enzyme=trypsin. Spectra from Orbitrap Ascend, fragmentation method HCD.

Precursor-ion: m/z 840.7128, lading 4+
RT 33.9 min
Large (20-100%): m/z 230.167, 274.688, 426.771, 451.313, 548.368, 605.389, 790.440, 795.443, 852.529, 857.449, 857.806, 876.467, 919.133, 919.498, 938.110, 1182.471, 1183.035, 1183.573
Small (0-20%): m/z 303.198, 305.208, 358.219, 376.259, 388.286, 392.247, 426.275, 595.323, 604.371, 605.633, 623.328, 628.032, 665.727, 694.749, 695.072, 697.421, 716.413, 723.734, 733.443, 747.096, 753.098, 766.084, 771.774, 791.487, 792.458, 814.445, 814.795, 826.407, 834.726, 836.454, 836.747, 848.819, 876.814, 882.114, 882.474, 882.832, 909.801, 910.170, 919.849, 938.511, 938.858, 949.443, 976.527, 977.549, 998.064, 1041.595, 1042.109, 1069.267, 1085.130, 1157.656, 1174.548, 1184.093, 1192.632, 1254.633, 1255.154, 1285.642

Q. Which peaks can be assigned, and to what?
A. 605.389 is y3; 426.771 is b2++; 548.368 is y2; 919.498 is y6; 795.443 is b16+++; 451.313 is y1; 274.688 is y2++; 876.467 is b19+++; 852.529 is b2; 857.449 is b18+++; 836.454 is precursor-NH3++++; 976.527 is y7; 814.445 is b17+++; 1254.633 is y21++; 771.774 is b15+++; 303.198 is y3++; 665.727 is b11+++; 1041.595 is b12++; 716.413 is y4-NH3; 1085.130 is b13++; 723.734 is b13+++; 694.749 is b12+++; 628.032 is b10+++; 733.443 is y4

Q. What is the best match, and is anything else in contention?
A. (+304.21)-K(+304.21)DPSK(+304.21)NQGGGLSSSGAGEGQGPK(+304.21)
Estimated probability: 99%

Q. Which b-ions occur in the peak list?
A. b2, b10, b11, b12, b13, b15, b16, b17, b18 and b19.

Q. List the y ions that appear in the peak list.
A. y1, y2, y3, y4, y6, y7 and y21.

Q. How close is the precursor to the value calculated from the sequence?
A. Error -10.9 ppm vs. calculated m/z 840.7220.

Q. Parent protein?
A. Bifunctional glutamate/proline--tRNA ligase (EPRS1, P07814, Homo sapiens), residues 987 to 1009.